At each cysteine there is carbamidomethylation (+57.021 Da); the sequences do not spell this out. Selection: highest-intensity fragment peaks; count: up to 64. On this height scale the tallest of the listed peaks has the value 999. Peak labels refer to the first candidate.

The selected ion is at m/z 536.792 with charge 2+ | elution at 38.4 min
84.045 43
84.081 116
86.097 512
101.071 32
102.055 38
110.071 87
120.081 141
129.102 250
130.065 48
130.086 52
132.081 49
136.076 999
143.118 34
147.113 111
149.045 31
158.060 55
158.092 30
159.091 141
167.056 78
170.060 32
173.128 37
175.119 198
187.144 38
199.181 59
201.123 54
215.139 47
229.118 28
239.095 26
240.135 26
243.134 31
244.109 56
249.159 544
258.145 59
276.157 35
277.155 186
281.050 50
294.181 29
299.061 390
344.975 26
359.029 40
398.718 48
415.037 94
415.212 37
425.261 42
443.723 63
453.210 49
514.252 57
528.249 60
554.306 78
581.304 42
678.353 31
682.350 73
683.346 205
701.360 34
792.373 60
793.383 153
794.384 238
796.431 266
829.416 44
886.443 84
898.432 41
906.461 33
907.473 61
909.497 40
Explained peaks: 175.119 = y1+ +R | 425.261 = y3+ +HL | 554.306 = y4+ +E | 683.346 = y5+ +E | 796.431 = y6+ +I | 398.718 = y6++ | 277.155 = b2+ +YL | 158.092 = y1-NH3+ | 249.159 = a2+ | 215.139 = int. IE-CO | 243.134 = int. IE | 84.045 = E-H2O immonium | 86.097 = L/I immonium | 102.055 = E immonium | 110.071 = H immonium | 136.076 = Y immonium
Putative peptide: YLIEEHLR [confident, 99%]
PTMs: none
Elemental formula: C49H77N13O14
Calculated monoisotopic mass: 1071.5713 Da
Share of listed intensity explained: 50%
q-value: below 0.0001
Species: Nasonia vitripennis
Stretches of unproven order: Y1-L2, H6-L7
Probable co-eluting peptide: WGFTKYDR, charge 2, m/z 536.76; its peaks: 244.109 = b2+ | 453.210 = y3+ | 581.304 = y4+ | 682.350 = y5+ | 829.416 = y6+ | 886.443 = y7+

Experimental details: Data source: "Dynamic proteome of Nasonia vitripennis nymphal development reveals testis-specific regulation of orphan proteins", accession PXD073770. This sample is of Nasonia vitripennis origin. The protease used was trypsin. The data come from Q Exactive HF.